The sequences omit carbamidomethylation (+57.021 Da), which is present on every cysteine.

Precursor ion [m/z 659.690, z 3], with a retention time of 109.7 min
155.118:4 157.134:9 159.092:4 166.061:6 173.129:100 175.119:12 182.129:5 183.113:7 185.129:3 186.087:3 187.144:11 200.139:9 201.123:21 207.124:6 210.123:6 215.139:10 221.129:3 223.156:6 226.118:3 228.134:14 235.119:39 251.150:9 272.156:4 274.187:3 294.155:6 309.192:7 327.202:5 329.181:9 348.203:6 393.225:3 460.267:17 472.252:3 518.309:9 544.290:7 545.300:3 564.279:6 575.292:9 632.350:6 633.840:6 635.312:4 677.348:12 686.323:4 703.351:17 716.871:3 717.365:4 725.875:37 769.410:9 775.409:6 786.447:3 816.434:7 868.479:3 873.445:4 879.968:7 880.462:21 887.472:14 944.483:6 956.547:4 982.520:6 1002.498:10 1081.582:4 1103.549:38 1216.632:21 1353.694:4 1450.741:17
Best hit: TVQVVPHITDAIQDWVR
How sure: very high, 99%
Modified residues: none
Molecular formula: C89H141N25O26
Cleavages seen: 15 of 16
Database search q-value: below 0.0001
Stretches of unproven order: T1-V2
Fragment assignments: 175.119 (y1+) | 274.187 (y2+) | 460.267 (y3+) | 575.292 (y4+) | 703.351 (y5+) | 816.434 (y6+) | 887.472 (y7+) | 1002.498 (y8+) | 1103.549 (y9+) | 1216.632 (y10+) | 1353.694 (y11+) | 677.348 (y11++) | 1450.741 (y12+) | 725.875 (y12++) | 775.409 (y13++) | 201.123 (b2+) | 329.181 (b3+) | 686.323 (y5-NH3+) | 716.871 (y12-H2O++) | 717.365 (y12-NH3++) | 879.968 (y15-H2O++) | 880.462 (y15-NH3++) | 183.113 (b2-H2O+) | 173.129 (a2+) | 157.134 (AI-CO internal) | 185.129 (AI internal) | 187.144 (IT-CO internal) | 200.139 (VQ-CO internal) | 207.124 (PH-CO internal) | 215.139 (IT internal) | 223.156 (HI-CO internal) | 228.134 (VQ internal) | 235.119 (PH internal) | 251.150 (HI internal) | 327.202 (VQV internal) | 348.203 (PHI internal) | 564.279 (PHITD internal) | 635.312 (PHITDA internal) | 159.092 (imm. W)

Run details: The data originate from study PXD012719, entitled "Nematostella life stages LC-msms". organism=Nematostella vectensis. The proteins had been digested by trypsin. Fragmentation by HCD; spectra measured on Q Exactive.